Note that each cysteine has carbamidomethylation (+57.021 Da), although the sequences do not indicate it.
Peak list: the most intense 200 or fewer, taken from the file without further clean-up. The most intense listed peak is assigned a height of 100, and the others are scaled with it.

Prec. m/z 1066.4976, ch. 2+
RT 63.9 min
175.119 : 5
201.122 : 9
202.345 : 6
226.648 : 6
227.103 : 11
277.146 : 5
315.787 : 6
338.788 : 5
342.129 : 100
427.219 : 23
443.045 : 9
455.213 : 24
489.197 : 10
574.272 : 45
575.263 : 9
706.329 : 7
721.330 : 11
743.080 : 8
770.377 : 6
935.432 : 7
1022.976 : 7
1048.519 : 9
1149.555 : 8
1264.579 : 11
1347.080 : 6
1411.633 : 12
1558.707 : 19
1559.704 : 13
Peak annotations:
mz,ion
574.272,y5
721.330,y6
935.432,b8
1048.519,b9
1149.555,b10
1264.579,b11
1411.633,b12
706.329,b12++
1558.707,b13
227.103,b2-NH3
342.129,int. PED
455.213,int. PEDI
489.197,int. FPED
1559.704,b13 isotope
Rank 1: DKVSLTCMITDFFPEDIT (fairly high)
PTMs: only the fixed ones
Molecular formula: C94H146N20O32S2
Bond coverage: 6 of 17
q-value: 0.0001
Precursor neutral mass: 2130.981 Da

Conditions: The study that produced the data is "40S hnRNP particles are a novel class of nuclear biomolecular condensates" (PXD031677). This sample is of Homo sapiens origin. The protein sample was treated with trypsin for digestion.